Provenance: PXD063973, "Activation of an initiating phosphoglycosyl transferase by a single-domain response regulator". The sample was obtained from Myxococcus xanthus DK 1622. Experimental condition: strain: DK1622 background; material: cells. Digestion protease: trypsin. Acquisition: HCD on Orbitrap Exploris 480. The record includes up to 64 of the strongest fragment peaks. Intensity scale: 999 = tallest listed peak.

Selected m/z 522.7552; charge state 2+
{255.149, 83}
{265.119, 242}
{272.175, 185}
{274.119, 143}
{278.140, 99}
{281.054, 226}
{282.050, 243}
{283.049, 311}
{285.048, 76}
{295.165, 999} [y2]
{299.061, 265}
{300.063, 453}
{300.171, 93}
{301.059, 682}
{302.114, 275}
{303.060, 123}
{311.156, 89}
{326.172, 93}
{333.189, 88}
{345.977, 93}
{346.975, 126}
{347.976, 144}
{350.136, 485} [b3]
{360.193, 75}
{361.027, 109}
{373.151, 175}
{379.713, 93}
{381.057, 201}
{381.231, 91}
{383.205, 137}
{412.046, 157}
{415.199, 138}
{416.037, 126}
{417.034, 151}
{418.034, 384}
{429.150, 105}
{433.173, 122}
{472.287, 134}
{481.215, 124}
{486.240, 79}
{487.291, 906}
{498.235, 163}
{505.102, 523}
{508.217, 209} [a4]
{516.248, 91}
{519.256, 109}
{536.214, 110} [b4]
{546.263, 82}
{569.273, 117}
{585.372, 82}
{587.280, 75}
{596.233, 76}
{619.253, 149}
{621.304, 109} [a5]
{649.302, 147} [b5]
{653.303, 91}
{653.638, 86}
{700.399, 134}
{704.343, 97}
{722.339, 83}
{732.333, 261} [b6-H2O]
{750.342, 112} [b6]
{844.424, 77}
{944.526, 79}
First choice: YADWLTYI (90%)
Modified residues: none
Precursor mass error: -0.5 ppm
Bonds covered: 4 of 7
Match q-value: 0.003
Taxon: Myxococcus xanthus
Measured neutral mass: 1043.496 Da
Probable co-eluting peptide: DAPDLILMDLSLPR, charge 3, m/z 523.62; its peaks: y4 472.29, y5 585.37, y6 700.40, y8 944.53